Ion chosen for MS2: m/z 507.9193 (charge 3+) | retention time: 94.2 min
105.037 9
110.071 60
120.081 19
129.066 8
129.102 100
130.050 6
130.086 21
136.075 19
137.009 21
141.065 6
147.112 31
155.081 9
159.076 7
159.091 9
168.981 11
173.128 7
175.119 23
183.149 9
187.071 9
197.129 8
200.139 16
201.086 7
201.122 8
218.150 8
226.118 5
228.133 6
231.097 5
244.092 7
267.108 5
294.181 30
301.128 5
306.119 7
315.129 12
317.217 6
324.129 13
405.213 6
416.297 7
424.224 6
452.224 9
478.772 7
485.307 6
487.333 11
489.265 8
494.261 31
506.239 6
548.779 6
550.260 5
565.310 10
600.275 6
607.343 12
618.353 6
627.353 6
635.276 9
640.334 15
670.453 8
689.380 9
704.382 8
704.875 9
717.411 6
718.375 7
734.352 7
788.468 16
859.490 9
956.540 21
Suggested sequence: ADQLTEEQIAEFK - secure
Elemental formula: C66H104N16O25 | Calculated mass: 1520.7359 Da | Error: +0.1 ppm | Matched intensity: 35% | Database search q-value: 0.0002 | Precursor neutral mass: 1520.736 Da | Order not shown by the fragments: A1-D2, L4-Q8, A10-E11
Peak labels:
105.037 9 unassigned
110.071 60 unassigned
120.081 19 imm F
129.066 8 unassigned
129.102 100 y1-H2O
130.050 6 unassigned
130.086 21 y1-NH3
136.075 19 unassigned
137.009 21 unassigned
141.065 6 unassigned
147.112 31 y1
155.081 9 unassigned
159.076 7 a2
159.091 9 unassigned
168.981 11 unassigned
173.128 7 unassigned
175.119 23 unassigned
183.149 9 unassigned
187.071 9 b2
197.129 8 unassigned
200.139 16 unassigned
201.086 7 unassigned
201.122 8 unassigned
218.150 8 unassigned
226.118 5 unassigned
228.133 6 unassigned
231.097 5 unassigned
244.092 7 unassigned
267.108 5 unassigned
294.181 30 y2
301.128 5 unassigned
306.119 7 unassigned
315.129 12 b3
317.217 6 unassigned
324.129 13 unassigned
405.213 6 y3-H2O
416.297 7 unassigned
424.224 6 unassigned
452.224 9 unassigned
478.772 7 unassigned
485.307 6 unassigned
487.333 11 unassigned
489.265 8 unassigned
494.261 31 y4
506.239 6 unassigned
548.779 6 unassigned
550.260 5 unassigned
565.310 10 unassigned
600.275 6 unassigned
607.343 12 y5
618.353 6 unassigned
627.353 6 unassigned
635.276 9 unassigned
640.334 15 unassigned
670.453 8 unassigned
689.380 9 unassigned
704.382 8 unassigned
704.875 9 unassigned
717.411 6 unassigned
718.375 7 y6-NH3
734.352 7 unassigned
788.468 16 unassigned
859.490 9 unassigned
956.540 21 unassigned

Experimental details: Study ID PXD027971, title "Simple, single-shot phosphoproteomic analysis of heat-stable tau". The study's record names Macaca mulatta and Rattus norvegicus. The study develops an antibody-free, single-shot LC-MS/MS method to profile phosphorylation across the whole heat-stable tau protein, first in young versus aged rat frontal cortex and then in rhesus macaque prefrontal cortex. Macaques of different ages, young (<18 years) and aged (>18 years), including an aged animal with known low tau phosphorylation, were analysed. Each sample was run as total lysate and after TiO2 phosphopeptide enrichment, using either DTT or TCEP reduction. Experimental condition: material: dorsolateral prefrontal cortex; time: 15.5 years of age; age group: young; extract: heat-stable fraction, total lysate (unenriched). Protease: trypsin. Instrument for these spectra: Q Exactive.